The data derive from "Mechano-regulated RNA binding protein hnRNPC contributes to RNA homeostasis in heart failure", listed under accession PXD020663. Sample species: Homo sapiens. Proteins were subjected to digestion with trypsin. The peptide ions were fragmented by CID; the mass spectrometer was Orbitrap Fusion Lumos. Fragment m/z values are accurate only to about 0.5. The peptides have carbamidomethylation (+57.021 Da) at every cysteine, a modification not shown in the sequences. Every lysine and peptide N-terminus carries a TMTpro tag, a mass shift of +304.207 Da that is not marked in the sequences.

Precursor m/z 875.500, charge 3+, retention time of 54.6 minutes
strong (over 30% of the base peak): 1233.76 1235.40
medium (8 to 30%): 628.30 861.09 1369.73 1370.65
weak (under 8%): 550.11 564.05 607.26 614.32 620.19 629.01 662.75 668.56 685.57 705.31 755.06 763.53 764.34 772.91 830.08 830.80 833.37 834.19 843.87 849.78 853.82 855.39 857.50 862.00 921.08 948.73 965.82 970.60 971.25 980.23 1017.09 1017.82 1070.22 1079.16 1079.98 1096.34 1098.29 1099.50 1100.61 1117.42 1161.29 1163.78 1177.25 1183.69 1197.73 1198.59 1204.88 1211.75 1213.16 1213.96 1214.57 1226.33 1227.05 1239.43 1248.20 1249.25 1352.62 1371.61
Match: SSILQHERPPPLPTTPTPVPR
Certainty: 99%
Modified residues: only the fixed ones
Chemical formula: C112[13C]7H195N31[15N]2O33
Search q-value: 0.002
Annotation: 1369.73 is y13, 685.57 is y13(2+), 763.53 is y14(2+), 1017.09 is y18(2+), 1117.42 is y20(2+), 705.31 is b4, 833.37 is b5, 1079.16 is b17(2+), 1177.25 is b19(2+), 834.19 is b5 M+1, 1370.65 is y13 M+1